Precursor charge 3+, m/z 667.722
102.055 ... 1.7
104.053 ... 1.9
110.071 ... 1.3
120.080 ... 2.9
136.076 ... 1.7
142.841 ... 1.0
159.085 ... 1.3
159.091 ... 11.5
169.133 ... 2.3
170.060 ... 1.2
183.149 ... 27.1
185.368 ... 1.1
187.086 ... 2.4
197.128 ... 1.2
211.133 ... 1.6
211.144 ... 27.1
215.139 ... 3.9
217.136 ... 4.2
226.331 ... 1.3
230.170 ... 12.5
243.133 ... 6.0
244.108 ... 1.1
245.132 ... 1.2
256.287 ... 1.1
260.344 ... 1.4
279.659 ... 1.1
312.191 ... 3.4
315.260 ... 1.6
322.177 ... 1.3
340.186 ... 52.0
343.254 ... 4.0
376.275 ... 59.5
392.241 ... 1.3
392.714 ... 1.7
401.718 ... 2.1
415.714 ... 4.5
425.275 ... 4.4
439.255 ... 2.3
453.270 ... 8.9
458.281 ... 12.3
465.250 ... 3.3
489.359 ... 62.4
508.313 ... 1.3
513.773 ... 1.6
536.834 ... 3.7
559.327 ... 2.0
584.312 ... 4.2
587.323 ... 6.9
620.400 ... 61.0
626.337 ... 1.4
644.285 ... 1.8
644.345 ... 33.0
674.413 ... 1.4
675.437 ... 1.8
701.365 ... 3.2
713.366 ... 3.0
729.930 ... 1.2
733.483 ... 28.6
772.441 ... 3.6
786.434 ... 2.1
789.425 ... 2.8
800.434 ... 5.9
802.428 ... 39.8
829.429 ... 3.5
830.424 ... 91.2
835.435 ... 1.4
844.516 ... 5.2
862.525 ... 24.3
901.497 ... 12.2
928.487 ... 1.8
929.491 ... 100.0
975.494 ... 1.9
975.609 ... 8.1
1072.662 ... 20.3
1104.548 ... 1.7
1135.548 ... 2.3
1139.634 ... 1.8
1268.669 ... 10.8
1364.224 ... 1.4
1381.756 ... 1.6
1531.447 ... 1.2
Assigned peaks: immonium E at 102.055, immonium M at 104.053, immonium W at 159.091, internal VP-28 at 169.133, internal PL-28 at 183.149, internal VP at 197.128, internal PL at 211.144, internal LE-28 at 215.139, internal IM-28 at 217.136, cleaved tag at 230.170, internal LE at 243.133, internal GW at 244.108, internal IM at 245.132, a1 at 315.260, internal PLE-18 at 322.177, internal PLE at 340.186, b1 at 343.254, y1 at 376.275, internal VPLE at 439.255, internal PLEI at 453.270, b2 at 458.281, y2 at 489.359, y7(2+) at 536.834, a3 at 559.327, internal PLEIM at 584.312, b3 at 587.323, y3 at 620.400, b4-18 at 626.337, b4 at 644.345, y4 at 733.483, y11(2+) at 772.441, a5 at 802.428, b5 at 830.424, y5-18 at 844.516, y5 at 862.525, a6 at 901.497, b6 at 929.491, y6 at 975.609, y7 at 1072.662, b8 at 1139.634, b9 at 1268.669, b10 at 1381.756
Top hit: [TMT6plex]-LDEGWVPLEIMIK[TMT6plex]
Confidence: high, 99%
Competing matches: n/a
Mods: a TMT 6/10/11-plex tag on the N-terminus and a TMT 6/10/11-plex tag on K13
Molecular formula: C88[13C]8H155N17[15N]2O24S
Calculated monoisotopic mass: 2000.1422 Da
Share of listed intensity explained: 90%
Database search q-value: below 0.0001
Source protein: Small RNA binding exonuclease protection factor La (SSB, A0ABI7ZJN1)
Protein's organism: Felis catus
Neutral mass: 2000.144 Da
Residues whose order the peaks leave open: none

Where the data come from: The sample originates from Felis catus. The proteins underwent trypsin digestion. Acquisition instrument: Orbitrap Fusion Lumos.